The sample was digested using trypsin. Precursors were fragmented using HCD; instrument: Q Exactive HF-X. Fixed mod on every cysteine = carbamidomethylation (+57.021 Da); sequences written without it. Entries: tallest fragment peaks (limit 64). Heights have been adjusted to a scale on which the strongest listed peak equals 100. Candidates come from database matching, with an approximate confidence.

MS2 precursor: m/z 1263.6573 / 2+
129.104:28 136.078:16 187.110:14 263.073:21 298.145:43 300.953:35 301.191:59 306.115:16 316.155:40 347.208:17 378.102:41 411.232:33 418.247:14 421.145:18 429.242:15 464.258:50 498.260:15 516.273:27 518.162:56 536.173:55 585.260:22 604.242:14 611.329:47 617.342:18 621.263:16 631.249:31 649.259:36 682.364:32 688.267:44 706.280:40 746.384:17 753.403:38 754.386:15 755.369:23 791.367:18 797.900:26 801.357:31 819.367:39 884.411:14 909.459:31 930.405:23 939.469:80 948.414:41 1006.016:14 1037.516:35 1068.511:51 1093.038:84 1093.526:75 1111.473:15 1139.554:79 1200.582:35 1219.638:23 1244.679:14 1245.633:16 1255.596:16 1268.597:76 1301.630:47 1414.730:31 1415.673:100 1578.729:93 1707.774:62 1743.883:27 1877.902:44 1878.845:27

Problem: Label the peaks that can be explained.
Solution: y3 +ATR (347.208), y4 +A (418.247), y6 +AQ (617.342), y7 +E (746.384), y8 +Y (909.459), y9 +Q (1037.516), y10 +Y (1200.582), y11 +T (1301.630), y15 (1743.883), y18++ +PAV (1006.016), b3 +DVT (316.155), b4 +I (429.242), b5 +S (516.273), b3-H2O (298.145), b4-H2O (411.232), b5-H2O (498.260), a2 (187.110), imm(Y) (136.078)

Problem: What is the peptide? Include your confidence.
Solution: DVTISPAVSELLTYQYEAQAATR - 99%

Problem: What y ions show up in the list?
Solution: y3, y4, y6, y7, y8, y9, y10, y11, y15 and y18.